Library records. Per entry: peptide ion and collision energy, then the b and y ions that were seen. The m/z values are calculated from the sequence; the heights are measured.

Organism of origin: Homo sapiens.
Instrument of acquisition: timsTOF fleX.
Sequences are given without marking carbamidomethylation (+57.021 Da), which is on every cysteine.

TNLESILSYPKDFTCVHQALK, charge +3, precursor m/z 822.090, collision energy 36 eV
216.098|639 b2
329.182|512 b3
458.225|488 b4
459.293|983 y4
478.753|687 y8^2+
545.257|639 b5
552.287|807 y9^2+
596.352|424 y5
658.341|711 b6
673.848|599 y11^2+
695.420|280 y6
722.374|847 y12^2+
754.885|799 b13^2+
771.425|576 b7
803.906|783 y13^2+
805.409|983 b14^2+
847.422|823 y14^2+
855.451|344 y7
858.457|431 b8
903.964|503 y15^2+
960.506|895 y16^2+
1003.488|192 b17^2+
1004.022|999 y17^2+
1067.517|392 b18^2+
1068.543|823 y18^2+
1103.036|376 b19^2+
1125.085|216 y19^2+
1182.107|416 y20^2+
1443.741|424 y12

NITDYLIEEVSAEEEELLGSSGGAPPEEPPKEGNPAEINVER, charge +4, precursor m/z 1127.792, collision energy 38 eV
228.134|999 b2
517.273|450 y4
607.272|383 b5
720.356|333 b6
775.402|483 y14^2+
833.440|92 b7
962.483|341 b8
1001.497|641 y18^2+
1065.527|966 y20^2+
1091.526|450 b9
1094.037|524 y21^2+
1098.554|191 y10
1137.553|458 y22^2+
1181.069|807 y23^2+
1190.594|475 b10
1209.580|200 y24^2+

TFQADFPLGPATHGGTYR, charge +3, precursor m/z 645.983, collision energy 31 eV
249.123|444 b2
377.182|270 b3
448.219|170 b4
480.238|366 y9^2+
496.251|332 y4
508.749|451 y10^2+
553.273|320 y5
563.246|324 b5
565.291|324 y11^2+
613.817|764 y12^2+
687.352|999 y13^2+
690.332|231 y6
710.314|278 b6
744.865|216 y14^2+
780.384|633 y15^2+
791.379|247 y7
844.413|312 y16^2+
920.451|297 b8
959.469|228 y9
977.473|185 b9
1016.491|285 y10
1129.575|305 y11
1226.628|174 y12

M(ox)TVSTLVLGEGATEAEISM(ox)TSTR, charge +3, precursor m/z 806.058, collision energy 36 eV
249.090|342 b2
348.159|710 b3
349.661|322 y6^2+
363.199|322 y3
406.203|999 y7^2+
435.191|223 b4
464.246|585 y4
506.242|486 y9^2+
536.238|197 b5
570.764|532 y10^2+
611.282|572 y5
621.288|506 y11^2+
649.323|453 b6
656.806|552 y12^2+
685.317|453 y13^2+
698.314|900 y6
748.391|559 b7
749.838|736 y14^2+
778.349|565 y15^2+
811.398|539 y7
834.891|309 y16^2+
861.475|690 b8
884.425|657 y17^2+
918.496|375 b9
940.440|585 y8
1011.478|664 y9
1035.007|723 y20^2+
1047.539|453 b10
1104.561|335 b11
1140.520|440 y10
1175.598|177 b12
1241.568|276 y11
1312.605|348 y12